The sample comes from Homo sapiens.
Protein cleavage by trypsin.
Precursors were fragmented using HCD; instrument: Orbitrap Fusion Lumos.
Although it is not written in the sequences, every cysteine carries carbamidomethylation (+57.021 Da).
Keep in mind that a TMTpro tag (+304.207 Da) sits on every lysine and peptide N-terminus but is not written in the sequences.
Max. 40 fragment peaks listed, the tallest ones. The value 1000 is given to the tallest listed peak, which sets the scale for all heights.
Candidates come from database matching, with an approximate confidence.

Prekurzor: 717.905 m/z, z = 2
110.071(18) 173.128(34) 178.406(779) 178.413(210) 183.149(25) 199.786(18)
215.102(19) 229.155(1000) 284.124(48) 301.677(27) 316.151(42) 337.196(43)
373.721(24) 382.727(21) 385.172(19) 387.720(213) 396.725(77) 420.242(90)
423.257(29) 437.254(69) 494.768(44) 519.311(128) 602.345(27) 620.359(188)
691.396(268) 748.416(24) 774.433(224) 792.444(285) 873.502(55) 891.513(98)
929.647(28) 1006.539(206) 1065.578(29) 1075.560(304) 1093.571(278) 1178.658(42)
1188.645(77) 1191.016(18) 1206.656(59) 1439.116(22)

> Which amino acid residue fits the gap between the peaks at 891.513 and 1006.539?
Spacing 115.026 -> aspartate (D), residue mass 115.027.

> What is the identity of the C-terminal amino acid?
Leucine or isoleucine (L/I).

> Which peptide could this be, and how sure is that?
1. DVTATVDSLPL [99%]

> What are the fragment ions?
215.102: internal-VD, 229.155: y2, 316.151: internal-TVD, 420.242: b1, 519.311: b2, 602.345: b3-H2O, 620.359: b3, 691.396: b4, 774.433: b5-H2O, 792.444: b5, 873.502: b6-H2O, 891.513: b6, 1006.539: b7, 1065.578: a8, 1075.560: b8-H2O, 1093.571: b8, 1178.658: a9, 1188.645: b9-H2O, 1206.656: b9

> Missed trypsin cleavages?
None were missed.

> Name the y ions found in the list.
y2.